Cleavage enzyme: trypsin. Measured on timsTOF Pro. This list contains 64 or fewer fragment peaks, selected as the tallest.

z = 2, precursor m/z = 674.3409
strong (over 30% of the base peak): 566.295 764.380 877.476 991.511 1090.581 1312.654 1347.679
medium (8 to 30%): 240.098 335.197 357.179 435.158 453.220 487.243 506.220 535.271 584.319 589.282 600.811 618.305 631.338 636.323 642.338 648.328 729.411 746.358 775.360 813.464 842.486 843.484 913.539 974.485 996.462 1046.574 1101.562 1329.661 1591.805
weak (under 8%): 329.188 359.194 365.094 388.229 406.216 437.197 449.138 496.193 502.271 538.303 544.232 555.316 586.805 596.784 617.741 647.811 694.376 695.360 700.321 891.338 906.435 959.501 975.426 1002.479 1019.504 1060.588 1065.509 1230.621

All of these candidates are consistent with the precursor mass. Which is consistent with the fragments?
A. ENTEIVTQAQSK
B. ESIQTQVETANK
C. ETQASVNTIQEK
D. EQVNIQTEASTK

EQVNIQTEASTK, labeled D. Number of matched b and y ions: 1 for A, 1 for B, 0 for C and 8 for D.

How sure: very strong, 99%
Fragment assignments:
y9: 991.51
y7: 764.38
prec: 1347.68
y10: 1090.58
y8: 877.48
b5-H2O: 566.30
y6: 636.32
y5: 535.27
b3: 357.18
b2-H2O: 240.10
y3: 335.20
y6-H2O: 618.31
b9-NH3: 996.46
y9-NH3: 974.49
y11-H2O^2: 600.81
a3: 329.19